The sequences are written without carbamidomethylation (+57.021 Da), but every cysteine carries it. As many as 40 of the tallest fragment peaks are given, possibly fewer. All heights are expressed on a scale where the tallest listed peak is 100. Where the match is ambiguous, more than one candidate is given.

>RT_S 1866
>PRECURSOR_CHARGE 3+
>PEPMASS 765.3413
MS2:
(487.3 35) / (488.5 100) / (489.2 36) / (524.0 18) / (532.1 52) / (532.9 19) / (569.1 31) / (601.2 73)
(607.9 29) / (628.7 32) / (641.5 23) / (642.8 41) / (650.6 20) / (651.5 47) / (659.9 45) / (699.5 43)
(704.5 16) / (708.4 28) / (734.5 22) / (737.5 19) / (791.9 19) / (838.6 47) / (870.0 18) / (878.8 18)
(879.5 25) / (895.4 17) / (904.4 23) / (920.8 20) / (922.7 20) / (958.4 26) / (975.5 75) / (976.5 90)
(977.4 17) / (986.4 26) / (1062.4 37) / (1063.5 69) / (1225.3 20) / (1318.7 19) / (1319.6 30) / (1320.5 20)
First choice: FNKNNEGTYYSPN(+0.98)YNPQSR
Match confidence: 0.30
Also possible: FN(+0.98)KNNEGTYYSPNYNPQSR, probability 0.20; FNKN(+0.98)NEGTYYSPNYNPQSR, probability 0.20; FNKNN(+0.98)EGTYYSPNYNPQSR, probability 0.10
From protein: Ceruloplasmin (CP, P00450)
Protein positions: 482-500
Species: Homo sapiens
Identified fragments under the best match:
y4: 487.3
y9 2+: 532.1
y5: 601.2
b11 2+: 659.9
b12-H2O 2+: 699.5
b12 2+: 708.4
b14-H2O 2+ or y14 2+: 838.6
y7: 879.5
b15-H2O 2+: 895.4
b15 2+: 904.4
y8-H2O: 958.4
y8: 976.5
y8 isotope: 977.4
y9: 1063.5

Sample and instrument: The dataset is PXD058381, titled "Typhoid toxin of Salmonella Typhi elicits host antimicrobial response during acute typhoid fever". Sample organism: Homo sapiens. Sample details: material: blood plasma, immunodepleted of 14 abundant proteins. The proteins had been digested by trypsin. Run on LTQ Orbitrap Elite, fragmented with CID. Fragment tolerance: 0.5 m/z.